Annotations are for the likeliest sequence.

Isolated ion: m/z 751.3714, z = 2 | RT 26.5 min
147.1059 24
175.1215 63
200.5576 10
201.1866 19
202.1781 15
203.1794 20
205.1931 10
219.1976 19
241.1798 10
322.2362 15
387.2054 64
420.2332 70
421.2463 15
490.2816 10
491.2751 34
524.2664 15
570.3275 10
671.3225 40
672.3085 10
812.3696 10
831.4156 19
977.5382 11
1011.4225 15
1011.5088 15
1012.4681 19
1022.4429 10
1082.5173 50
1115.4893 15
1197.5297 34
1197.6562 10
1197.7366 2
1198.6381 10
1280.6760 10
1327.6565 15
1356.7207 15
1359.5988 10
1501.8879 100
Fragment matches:
* 175.1215 = y1
* 387.2054 = y3
* 524.2664 = y4
* 671.3225 = y5
* 1082.5173 = y9
* 420.2332 = b1
* 491.2751 = b2
* 831.4156 = b5
* 1327.6565 = b9
* 570.3275 = b3-H2O
ID: [+304.2054]-DAPQDFHPDR, probability 0.98
Monoisotopic mass: 1500.7264 Da | Mass error: +1.2 ppm | Protein match: Filamin-A (FLNA, P21333) | Observed mass: 1500.728 Da | Order not shown by the fragments: P3-D5, P8-D9

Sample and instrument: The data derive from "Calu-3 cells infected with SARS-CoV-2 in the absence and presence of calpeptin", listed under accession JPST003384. Species sampled: Homo sapiens. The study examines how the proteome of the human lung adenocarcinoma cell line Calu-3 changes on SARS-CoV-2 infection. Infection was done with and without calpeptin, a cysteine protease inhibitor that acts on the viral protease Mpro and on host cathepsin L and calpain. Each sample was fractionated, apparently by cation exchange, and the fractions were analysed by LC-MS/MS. Experimental condition: strain: Calu-3; material: cells. Proteins were digested with trypsin. Mass spectrometer: TripleTOF 5600.